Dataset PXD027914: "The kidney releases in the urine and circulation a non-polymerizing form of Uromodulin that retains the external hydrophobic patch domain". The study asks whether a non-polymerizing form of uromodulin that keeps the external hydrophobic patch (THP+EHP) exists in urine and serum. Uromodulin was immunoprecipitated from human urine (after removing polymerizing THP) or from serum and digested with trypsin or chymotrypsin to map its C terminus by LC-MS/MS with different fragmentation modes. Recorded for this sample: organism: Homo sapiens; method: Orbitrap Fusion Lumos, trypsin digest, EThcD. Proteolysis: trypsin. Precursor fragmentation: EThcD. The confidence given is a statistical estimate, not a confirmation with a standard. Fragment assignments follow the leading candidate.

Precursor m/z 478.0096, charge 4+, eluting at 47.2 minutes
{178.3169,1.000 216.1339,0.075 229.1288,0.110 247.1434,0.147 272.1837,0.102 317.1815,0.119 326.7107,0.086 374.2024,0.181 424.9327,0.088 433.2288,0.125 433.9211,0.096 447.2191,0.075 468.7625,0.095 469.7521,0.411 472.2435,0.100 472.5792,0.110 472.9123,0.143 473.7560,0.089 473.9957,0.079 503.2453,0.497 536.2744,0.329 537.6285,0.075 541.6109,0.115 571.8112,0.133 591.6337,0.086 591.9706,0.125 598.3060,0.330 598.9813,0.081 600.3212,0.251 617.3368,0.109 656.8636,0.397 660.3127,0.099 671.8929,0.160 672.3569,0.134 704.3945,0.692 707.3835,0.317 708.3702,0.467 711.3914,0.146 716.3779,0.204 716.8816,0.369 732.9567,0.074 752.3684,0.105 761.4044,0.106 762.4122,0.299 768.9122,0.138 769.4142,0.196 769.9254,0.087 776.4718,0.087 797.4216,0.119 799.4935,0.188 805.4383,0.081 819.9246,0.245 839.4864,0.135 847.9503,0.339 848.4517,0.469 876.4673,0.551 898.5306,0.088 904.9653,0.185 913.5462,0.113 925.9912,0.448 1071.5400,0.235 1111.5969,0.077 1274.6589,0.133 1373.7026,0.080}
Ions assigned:
704.3945 → z12++
876.4673 → c16++
503.2453 → c5
848.4517 → z15++ iso1
656.8636 → c12++
847.9503 → z15++
598.3060 → z5
536.2744 → c10++
762.4122 → c14++
600.3212 → c11++
819.9246 → c15++
1071.5400 → c10
769.4142 → z13++ iso1
374.2024 → c4
711.3914 → z6
768.9122 → z13++
839.4864 → z7
797.4216 → z14++
317.1815 → c3
272.1837 → z2
473.7560 → prec-NH3++++
805.4383 → y14++
216.1339 → c2
Shortlist:
1. TPTGERPSIDKINPDLR (likely)
2. TPTGERPSIDKLNPDLR (unlikely)
These differ only by I and L, which have the same mass.
Precursor neutral mass: 1908.009 Da